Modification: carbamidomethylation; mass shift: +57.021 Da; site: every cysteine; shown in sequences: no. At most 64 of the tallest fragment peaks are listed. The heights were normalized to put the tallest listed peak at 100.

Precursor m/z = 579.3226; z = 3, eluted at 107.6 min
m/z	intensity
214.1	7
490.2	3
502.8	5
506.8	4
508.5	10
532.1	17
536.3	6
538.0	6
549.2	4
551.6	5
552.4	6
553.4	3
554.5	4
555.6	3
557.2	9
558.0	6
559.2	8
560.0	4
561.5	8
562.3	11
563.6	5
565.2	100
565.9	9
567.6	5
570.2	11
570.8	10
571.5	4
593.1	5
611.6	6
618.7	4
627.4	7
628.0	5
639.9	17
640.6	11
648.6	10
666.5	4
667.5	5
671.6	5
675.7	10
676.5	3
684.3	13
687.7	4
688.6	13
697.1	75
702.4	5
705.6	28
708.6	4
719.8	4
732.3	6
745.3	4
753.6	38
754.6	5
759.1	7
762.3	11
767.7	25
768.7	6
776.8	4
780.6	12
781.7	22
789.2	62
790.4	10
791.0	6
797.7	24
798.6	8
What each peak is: 552.4 [y4], 648.6 [y11++], 705.6 [y12++], 762.3 [y13++], 508.5 [y13+++], 797.7 [y14++], 532.1 [y14+++], 214.1 [b2], 702.4 [b7], 781.7 [b14++], 684.3 [b7-H2O]
Candidate: [Carbamyl]-VAINGFGRIGRMVFR
Confidence in the match: 85%
Precursor mass error: -0.3 ppm; Explained intensity: 20%; Backbone bonds with an ion: 7 of 14; Protein match: Glyceraldehyde-3-phosphate dehydrogenase 2 (gapB, O34425); Location: 5-19; Protein's organism: Bacillus subtilis; Observed mass: 1734.946 Da; Order not fixed by the main ion series: G5-G7, R8-R11, M12-F14

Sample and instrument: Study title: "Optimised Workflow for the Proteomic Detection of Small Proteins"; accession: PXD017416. Species: Bacillus subtilis subsp. subtilis str. 168. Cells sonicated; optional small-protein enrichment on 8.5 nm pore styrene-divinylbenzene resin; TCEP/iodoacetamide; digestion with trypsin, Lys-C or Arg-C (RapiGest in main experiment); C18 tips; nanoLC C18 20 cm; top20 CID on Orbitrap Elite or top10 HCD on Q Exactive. Conditions of this sample: strain: 168 trp+; material: cells; extract: Lys-C digest; method: LTQ Orbitrap Elite, CID. Proteolysis was carried out with trypsin. Dissociation method: CID. Expect fragment mass errors of up to 0.5 m/z.